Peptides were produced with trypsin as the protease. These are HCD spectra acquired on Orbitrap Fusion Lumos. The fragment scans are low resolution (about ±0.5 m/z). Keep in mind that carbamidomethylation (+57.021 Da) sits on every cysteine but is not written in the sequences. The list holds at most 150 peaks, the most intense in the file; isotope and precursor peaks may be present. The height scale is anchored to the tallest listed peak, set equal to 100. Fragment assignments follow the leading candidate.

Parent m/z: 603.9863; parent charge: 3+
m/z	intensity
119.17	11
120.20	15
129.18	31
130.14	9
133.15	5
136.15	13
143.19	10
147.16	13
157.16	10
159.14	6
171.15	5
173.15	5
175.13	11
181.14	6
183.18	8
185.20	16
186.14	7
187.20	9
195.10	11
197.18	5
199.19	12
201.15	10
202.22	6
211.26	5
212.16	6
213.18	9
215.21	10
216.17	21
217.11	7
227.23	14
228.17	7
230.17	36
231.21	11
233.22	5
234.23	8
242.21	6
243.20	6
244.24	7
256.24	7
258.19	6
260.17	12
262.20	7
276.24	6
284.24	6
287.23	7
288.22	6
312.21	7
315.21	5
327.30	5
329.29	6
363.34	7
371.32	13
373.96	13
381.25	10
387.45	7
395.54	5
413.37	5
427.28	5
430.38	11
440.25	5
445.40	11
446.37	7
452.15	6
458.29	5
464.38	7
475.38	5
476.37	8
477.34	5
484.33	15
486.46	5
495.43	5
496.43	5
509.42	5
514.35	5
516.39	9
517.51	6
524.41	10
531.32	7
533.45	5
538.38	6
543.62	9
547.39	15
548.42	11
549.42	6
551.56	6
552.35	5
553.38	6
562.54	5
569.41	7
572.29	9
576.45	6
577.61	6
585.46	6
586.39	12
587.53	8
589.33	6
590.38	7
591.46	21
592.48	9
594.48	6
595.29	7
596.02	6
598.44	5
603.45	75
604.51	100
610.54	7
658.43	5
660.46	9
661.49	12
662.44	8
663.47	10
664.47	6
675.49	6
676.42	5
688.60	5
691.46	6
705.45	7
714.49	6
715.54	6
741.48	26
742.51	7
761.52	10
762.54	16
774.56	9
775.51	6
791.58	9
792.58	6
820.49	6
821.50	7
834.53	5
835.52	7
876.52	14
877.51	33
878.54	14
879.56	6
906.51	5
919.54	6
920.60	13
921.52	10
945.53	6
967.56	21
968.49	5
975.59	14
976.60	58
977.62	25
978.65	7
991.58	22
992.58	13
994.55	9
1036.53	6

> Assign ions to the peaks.
147.16,y1
234.23,y2
381.25,y3
591.46,y5
705.45,y6
820.49,y7
1036.53,y9
327.30,b3
464.38,b4
675.49,b7
774.56,b8
445.40,b9++
553.38,b11++
610.54,b12++
129.18,y1-H2O
120.20,immonium F
592.48,y5 iso1
775.51,b8 iso1

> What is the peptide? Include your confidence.
VKVHGPGVDTDNPLFSK (very high, 99%)

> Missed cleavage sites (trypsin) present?
1: after K2.

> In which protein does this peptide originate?
Calponin-homology (CH) domain-containing protein (A0A913WYH0), residues 1537 to 1553 (not unique: other genes encoding it, 1).